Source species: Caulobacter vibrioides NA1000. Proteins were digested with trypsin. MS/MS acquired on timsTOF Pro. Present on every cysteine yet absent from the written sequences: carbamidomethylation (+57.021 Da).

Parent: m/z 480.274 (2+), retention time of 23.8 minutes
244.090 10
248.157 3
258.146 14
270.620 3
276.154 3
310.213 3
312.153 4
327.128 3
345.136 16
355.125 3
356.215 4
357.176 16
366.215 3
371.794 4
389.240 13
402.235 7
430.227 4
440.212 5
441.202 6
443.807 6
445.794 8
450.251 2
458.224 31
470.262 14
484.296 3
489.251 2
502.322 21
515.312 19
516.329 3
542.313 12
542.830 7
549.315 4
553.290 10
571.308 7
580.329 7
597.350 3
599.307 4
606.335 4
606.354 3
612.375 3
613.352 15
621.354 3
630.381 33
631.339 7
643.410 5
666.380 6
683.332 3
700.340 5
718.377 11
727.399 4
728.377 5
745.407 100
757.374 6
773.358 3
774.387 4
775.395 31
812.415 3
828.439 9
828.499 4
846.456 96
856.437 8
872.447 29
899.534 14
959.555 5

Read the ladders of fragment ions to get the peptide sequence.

The precursor's neutral mass is 958.533 Da, given m/z 480.274 and charge 2+.

Starting from water plus a proton (19.018), the y series reads from the C-terminus:
y2 276.154: +257.136 = a gap, perhaps A + W, or E + K, or R + T
y3 389.240: +113.086 = L/I
y4 502.322: +113.082 = L/I
y5 630.381: +128.059 = Q
y6 745.407: +115.026 = D
y7 846.456: +101.049 = T
Step from the last y ion to MH+: 113.08 = L/I

We read the b series from the N-terminus, starting from a proton (1.007):
b(n) 458.224: +457.217 = a gap (residues unknown)
b(n) 571.308: +113.084 = L/I
The last b ion falls 370.22 short of MH+ minus water, which corresponds to a gap (residues unknown)

These singly charged ions give only part of the sequence: LTDQLL<gap 257.136>. I and L are not distinguished.

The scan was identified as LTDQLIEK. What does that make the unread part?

257.136 = EK (calculated 257.138)
The whole peptide comes to 958.534 Da, against 958.533 measured.

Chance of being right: 0.99
Fragment matches: 244.090 internal DQ; 258.146 y2-H2O; 276.154 y2; 312.153 b3-H2O; 356.215 internal LIE; 357.176 internal DQL; 389.240 y3; 430.227 a4; 440.212 b4-H2O; 441.202 b4-NH3; 458.224 b4; 470.262 internal DQLI; 502.322 y4; 571.308 b5; 612.375 y5-H2O; 613.352 y5-NH3; 630.381 y5; 666.380 b6-H2O; 727.399 y6-H2O; 728.377 y6-NH3; 745.407 y6; 828.439 y7-H2O; 846.456 y7